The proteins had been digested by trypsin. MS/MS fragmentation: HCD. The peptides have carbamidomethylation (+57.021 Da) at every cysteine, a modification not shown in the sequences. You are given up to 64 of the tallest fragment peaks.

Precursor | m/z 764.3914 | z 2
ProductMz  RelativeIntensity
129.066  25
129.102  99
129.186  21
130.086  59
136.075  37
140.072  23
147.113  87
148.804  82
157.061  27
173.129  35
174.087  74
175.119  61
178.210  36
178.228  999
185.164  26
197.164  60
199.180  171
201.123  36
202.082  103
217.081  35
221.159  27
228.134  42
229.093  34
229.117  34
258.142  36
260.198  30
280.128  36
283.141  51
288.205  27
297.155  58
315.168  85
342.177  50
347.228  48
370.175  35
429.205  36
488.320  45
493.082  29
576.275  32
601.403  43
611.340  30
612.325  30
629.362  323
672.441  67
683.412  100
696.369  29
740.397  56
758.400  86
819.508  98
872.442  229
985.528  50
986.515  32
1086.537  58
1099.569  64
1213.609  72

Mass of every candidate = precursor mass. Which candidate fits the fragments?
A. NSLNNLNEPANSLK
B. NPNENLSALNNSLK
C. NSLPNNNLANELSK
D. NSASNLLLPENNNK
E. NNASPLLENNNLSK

The answer is A.

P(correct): 99%
Peak identities: y1 147.113, y2 260.198, y3 347.228, y6 629.362, y7 758.400, y8 872.442, y9 985.528, y10 1099.569, y11 1213.609, b2 202.082, b3 315.168, b4 429.205, y1-H2O 129.102, y1-NH3 130.086, y6-NH3 612.325, y7-H2O 740.397, b3-H2O 297.155, a2 174.087, internal-PAN 283.141, internal-LNN 342.177